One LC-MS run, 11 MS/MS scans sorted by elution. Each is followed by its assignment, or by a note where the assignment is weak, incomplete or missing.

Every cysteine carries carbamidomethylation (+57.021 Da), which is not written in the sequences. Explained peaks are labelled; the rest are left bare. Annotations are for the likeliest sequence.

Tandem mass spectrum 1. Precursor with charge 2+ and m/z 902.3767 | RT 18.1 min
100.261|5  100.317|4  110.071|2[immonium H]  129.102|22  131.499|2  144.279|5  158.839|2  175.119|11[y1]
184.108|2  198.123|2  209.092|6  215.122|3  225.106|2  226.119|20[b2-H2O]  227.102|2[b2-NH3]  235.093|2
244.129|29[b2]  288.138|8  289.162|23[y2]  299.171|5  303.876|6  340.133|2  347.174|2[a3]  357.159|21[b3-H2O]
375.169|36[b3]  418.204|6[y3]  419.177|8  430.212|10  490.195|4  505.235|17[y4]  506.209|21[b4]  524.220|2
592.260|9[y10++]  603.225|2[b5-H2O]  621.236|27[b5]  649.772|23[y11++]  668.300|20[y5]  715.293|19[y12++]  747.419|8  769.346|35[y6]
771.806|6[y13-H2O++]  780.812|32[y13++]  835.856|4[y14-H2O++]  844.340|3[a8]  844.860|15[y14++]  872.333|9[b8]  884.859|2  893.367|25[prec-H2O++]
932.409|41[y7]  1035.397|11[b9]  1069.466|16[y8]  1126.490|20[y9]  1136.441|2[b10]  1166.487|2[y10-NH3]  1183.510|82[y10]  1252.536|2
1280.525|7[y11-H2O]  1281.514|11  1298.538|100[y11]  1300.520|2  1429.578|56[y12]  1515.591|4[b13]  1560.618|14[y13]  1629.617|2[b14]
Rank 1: DKMMN(deam)GGHYTYSENR (confident)
PTMs: deamidation on N5
Mass error: +2.0 ppm
Share of listed intensity explained: 86%
Cleavages seen: 14 of 14
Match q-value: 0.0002
Observed mass: 1802.739 Da

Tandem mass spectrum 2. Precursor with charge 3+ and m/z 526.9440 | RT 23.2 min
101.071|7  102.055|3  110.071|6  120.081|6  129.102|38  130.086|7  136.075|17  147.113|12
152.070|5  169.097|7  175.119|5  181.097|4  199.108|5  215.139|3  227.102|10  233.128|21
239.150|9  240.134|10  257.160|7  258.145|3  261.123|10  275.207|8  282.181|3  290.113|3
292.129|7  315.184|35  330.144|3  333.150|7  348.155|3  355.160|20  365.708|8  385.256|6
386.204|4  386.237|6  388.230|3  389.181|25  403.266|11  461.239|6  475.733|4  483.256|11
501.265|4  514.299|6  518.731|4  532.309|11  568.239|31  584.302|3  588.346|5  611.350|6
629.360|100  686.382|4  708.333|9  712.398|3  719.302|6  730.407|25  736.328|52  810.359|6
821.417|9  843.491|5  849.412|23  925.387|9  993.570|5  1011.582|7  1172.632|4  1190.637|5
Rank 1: not identified
Observed mass: 1577.810 Da

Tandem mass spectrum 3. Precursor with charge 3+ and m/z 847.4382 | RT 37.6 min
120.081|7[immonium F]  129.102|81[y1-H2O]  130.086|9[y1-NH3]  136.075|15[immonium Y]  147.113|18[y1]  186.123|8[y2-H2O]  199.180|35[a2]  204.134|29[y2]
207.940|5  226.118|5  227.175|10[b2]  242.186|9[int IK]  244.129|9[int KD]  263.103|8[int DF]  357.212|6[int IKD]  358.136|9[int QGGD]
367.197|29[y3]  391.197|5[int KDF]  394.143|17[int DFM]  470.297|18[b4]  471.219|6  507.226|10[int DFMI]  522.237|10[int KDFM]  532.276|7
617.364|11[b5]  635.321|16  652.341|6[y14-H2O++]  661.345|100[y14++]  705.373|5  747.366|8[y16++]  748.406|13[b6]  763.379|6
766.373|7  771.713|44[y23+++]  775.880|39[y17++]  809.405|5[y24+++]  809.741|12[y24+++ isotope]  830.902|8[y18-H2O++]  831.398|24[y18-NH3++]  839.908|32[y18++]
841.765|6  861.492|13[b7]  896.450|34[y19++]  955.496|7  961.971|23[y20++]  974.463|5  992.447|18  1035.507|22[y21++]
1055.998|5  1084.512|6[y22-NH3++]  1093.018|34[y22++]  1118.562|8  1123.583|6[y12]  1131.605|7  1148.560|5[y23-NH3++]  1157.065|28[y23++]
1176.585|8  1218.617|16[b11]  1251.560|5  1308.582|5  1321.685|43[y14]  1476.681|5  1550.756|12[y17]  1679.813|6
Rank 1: IIKDFMIQGGDPTGTGRGGASIYGK as its M+1 isotope (confident)
PTMs: none
Share of listed intensity explained: 86%
Cleavages seen: 14 of 24
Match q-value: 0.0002
Observed mass: 2539.293 Da (M+1 peak)

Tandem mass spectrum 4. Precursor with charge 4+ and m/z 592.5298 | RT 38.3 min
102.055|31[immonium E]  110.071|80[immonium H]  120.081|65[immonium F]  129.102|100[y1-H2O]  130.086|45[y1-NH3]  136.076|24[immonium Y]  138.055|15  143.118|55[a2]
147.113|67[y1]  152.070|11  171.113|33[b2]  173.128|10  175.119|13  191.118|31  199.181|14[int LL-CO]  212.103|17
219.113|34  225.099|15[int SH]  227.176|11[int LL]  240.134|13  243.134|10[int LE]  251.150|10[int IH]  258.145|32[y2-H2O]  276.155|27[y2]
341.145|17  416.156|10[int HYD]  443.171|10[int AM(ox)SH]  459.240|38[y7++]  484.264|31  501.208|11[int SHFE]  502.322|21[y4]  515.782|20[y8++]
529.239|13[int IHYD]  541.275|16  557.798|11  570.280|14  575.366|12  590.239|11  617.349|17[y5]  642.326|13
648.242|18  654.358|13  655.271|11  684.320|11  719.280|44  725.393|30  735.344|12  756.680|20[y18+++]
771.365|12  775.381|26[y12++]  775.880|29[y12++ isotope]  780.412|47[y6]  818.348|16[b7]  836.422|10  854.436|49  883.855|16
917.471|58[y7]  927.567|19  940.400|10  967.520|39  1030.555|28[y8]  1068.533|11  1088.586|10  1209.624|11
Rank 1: VAM(ox)SHFEP(ox)NEYIHYDLLEK (likely)
Observed mass: 2366.090 Da

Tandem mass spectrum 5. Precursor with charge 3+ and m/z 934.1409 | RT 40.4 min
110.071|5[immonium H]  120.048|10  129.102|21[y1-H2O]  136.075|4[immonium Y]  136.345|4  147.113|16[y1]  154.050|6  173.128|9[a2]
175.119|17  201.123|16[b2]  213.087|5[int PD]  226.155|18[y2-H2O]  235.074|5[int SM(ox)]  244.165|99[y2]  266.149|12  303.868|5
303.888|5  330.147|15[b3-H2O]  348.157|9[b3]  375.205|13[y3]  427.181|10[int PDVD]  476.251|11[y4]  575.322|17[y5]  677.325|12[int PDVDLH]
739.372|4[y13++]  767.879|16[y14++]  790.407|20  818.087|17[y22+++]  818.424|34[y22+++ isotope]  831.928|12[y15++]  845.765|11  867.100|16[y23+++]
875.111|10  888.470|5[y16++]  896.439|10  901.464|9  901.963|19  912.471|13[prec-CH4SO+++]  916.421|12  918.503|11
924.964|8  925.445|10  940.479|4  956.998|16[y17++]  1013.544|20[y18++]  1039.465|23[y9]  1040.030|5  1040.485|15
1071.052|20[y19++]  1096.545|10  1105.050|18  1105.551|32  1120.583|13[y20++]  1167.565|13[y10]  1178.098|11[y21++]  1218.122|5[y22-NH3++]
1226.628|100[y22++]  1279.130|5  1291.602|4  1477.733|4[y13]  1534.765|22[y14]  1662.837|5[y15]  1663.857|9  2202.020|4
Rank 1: ISM(ox)PDVDLHLKGPNVKGEYDVTMPK as its M+1 isotope (confident)
PTMs: oxidation on M3
Share of listed intensity explained: 70%
Cleavages seen: 18 of 24
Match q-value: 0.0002
Observed mass: 2799.401 Da (M+1 peak)

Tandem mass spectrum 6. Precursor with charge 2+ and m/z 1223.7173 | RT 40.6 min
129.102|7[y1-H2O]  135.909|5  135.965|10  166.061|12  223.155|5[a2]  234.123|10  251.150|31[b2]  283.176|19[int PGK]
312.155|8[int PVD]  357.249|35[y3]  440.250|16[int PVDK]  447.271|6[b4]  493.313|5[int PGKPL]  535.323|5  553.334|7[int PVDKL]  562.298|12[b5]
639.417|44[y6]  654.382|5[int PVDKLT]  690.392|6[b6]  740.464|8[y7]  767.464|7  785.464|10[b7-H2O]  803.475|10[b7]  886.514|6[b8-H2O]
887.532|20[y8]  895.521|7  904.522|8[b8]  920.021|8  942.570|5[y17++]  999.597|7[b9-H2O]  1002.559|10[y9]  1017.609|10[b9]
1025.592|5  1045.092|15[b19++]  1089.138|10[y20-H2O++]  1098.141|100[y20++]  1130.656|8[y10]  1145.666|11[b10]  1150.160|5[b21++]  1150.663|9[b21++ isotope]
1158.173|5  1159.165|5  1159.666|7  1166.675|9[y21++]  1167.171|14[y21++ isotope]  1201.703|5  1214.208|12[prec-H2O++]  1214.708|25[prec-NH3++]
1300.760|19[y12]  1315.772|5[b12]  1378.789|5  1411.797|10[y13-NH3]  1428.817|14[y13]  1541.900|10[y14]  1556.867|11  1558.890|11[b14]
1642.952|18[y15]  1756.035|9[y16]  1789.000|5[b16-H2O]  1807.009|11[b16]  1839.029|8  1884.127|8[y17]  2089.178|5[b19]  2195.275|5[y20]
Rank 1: IHPVDKLTIQGLKDFTPGKPLK as its M+1 isotope (confident)
PTMs: none
Share of listed intensity explained: 85%
Cleavages seen: 16 of 21
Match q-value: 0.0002
Observed mass: 2445.420 Da (M+1 peak)

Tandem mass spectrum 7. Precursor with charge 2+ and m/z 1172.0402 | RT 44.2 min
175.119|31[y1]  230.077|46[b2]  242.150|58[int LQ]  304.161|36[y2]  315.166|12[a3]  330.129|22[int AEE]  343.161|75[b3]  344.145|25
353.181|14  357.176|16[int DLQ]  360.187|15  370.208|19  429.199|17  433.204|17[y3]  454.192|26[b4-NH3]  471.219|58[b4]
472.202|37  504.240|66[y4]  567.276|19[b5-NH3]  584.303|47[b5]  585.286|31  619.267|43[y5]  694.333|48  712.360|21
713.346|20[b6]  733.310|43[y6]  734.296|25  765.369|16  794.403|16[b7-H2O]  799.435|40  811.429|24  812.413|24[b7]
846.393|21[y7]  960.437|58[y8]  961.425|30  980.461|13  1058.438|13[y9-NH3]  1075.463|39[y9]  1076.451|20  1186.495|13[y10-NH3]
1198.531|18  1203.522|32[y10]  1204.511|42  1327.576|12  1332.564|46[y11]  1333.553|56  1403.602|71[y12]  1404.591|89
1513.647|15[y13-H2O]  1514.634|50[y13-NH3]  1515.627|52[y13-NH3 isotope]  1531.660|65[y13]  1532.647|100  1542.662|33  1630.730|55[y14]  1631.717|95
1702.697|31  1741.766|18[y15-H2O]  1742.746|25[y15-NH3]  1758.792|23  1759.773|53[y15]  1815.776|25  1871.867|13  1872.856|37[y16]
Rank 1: NDLQLQ(deam)VQAEQDNLNDAEER (likely); alternatively NDLQLQVQ(deam)AEQDNLNDAEER (unlikely); alternatively NDLQLQVQAEQ(deam)DNLNDAEER (unlikely)
The site of the modification is ambiguous.
Observed mass: 2342.066 Da

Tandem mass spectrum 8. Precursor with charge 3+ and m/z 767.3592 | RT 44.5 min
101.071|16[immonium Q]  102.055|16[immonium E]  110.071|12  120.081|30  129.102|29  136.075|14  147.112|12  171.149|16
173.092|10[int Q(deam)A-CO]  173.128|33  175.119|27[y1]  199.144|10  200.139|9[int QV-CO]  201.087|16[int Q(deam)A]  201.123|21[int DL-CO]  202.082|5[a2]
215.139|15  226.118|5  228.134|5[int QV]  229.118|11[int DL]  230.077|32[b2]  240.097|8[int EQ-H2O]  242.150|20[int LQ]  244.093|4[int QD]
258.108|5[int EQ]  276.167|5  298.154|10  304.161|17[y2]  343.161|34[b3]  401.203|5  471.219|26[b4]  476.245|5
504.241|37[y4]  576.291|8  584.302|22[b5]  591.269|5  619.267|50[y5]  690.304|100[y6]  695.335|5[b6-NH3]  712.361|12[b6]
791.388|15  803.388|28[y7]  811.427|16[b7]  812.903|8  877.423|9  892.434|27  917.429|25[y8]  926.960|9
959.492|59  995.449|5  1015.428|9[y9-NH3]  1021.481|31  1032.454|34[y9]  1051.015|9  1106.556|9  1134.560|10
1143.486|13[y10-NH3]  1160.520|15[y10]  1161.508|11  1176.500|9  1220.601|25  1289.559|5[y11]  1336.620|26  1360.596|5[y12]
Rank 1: NDLQLQVQ(deam)AEQDNLADAEER (probable)
PTMs: deamidation on Q8
Mass error: -0.3 ppm
Share of listed intensity explained: 58%
Cleavages seen: 17 of 19
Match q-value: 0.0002
Observed mass: 2299.056 Da

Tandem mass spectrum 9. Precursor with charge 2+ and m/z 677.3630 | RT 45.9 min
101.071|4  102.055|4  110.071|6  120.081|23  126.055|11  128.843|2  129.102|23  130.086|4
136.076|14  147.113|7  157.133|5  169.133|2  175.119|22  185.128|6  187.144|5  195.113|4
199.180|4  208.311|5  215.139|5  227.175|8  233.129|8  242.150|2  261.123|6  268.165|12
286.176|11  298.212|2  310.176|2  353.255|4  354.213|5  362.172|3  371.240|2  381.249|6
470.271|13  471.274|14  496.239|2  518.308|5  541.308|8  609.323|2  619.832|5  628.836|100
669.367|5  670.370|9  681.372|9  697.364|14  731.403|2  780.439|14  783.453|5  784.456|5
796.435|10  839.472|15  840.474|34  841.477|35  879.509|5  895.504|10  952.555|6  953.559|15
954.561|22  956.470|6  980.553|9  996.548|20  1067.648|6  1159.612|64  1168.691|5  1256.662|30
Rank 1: no peptide assigned
Observed mass: 1352.711 Da

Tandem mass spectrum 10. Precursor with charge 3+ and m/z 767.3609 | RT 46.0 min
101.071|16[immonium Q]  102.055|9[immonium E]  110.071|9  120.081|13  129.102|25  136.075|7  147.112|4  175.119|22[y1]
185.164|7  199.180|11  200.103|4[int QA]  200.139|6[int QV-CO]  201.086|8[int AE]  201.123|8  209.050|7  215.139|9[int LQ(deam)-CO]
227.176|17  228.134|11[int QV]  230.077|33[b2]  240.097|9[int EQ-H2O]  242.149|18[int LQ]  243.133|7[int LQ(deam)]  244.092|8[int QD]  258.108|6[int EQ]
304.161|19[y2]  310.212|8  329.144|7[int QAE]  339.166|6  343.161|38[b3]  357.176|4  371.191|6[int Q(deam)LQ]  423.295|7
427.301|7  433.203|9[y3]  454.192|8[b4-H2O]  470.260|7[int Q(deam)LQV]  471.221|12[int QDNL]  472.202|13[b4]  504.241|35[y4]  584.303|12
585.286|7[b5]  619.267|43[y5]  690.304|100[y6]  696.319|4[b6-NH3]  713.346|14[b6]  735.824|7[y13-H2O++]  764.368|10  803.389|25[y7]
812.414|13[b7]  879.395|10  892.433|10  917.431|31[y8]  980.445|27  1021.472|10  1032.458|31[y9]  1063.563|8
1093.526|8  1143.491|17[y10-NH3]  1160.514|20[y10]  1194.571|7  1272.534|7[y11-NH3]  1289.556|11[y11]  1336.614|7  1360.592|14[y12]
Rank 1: NDLQ(deam)LQVQAEQDNLADAEER (possible); alternatively NDLQLQ(deam)VQAEQDNLADAEER (possible)
The site of the modification is ambiguous.
Observed mass: 2299.061 Da

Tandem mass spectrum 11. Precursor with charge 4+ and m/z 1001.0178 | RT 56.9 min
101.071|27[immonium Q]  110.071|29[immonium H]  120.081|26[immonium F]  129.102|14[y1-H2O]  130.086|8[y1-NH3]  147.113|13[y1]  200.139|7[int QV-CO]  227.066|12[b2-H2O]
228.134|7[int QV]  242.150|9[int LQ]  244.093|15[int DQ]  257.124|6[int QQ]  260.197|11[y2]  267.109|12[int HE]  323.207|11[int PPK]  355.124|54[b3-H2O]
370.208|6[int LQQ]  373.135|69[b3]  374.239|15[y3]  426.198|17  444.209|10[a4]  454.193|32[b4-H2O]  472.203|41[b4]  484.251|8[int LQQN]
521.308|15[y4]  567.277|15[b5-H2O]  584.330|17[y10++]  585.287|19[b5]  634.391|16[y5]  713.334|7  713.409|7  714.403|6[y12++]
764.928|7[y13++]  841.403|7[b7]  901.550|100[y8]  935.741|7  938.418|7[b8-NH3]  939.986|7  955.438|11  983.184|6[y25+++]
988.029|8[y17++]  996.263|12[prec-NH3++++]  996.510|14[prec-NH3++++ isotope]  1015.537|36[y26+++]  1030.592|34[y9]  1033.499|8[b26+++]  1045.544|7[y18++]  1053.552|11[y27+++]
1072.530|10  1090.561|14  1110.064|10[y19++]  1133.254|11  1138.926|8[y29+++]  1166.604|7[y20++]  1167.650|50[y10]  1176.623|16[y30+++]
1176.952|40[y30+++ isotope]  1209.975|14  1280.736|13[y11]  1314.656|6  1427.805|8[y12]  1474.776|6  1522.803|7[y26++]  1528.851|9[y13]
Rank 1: EDQVLQQNPPKFDKIEDMAMLTFLHEPAVLFNLK as its M+2 isotope (confident)
PTMs: none
Share of listed intensity explained: 89%
Cleavages seen: 21 of 33
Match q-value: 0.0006
Observed mass: 4000.042 Da (M+2 peak)

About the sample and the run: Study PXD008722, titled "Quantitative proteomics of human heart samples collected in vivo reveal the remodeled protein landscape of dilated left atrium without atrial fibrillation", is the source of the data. Species sampled: Homo sapiens. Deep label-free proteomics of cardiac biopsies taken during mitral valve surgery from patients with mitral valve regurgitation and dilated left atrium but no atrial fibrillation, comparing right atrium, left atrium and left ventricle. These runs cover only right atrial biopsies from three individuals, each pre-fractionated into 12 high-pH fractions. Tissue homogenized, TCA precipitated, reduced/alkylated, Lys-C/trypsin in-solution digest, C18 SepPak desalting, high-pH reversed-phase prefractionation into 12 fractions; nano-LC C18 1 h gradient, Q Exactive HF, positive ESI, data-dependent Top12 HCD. Sample details: material: right atrium biopsy; clinical group: mitral valve regurgitation; fraction: 6. Proteins were digested with trypsin. Which fragmentation method? HCD.